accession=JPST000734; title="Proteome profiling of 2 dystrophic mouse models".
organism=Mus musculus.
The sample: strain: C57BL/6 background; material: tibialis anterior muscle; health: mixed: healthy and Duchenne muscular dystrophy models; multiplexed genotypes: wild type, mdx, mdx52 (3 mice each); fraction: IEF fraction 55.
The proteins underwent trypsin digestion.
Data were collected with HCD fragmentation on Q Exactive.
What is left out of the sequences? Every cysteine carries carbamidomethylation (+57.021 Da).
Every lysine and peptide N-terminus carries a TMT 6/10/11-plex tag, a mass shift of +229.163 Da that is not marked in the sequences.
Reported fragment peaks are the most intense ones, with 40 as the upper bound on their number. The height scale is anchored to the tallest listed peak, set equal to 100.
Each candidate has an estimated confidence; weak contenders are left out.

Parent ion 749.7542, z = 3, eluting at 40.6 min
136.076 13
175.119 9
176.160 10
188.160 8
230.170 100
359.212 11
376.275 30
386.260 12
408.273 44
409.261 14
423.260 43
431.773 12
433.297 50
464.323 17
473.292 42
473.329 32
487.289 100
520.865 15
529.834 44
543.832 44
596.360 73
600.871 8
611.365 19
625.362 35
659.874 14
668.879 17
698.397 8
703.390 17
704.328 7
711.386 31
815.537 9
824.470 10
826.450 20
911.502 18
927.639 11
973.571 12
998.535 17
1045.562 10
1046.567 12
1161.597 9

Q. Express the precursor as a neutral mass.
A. Taking the proton mass 1.00728 off the m/z and then multiplying by 3 gives 2246.241 Da.

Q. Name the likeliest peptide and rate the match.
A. EKEQIYSSLDYGK
Confidence in the match: 99%

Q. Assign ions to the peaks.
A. 136.076 = imm Y, 230.170 = whole tag, 359.212 = b1, 376.275 = y1, 423.260 = b3^2+, 433.297 = y2, 487.289 = b4^2+, 543.832 = b5^2+, 596.360 = y3, 625.362 = b6^2+, 659.874 = b7-H2O^2+, 668.879 = b7^2+, 703.390 = b8-H2O^2+, 711.386 = y4, 824.470 = y5, 826.450 = b10^2+, 911.502 = y6, 973.571 = b4, 998.535 = y7, 1161.597 = y8

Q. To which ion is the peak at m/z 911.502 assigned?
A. m/z 911.502, ion y6, the last 6 residues (SLDYGK), charge 1+.

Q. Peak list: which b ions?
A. b1, b3, b4, b5, b6, b7 and b10.

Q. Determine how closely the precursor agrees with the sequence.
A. The calculated m/z comes out at 749.7540, for an error of +0.2 ppm.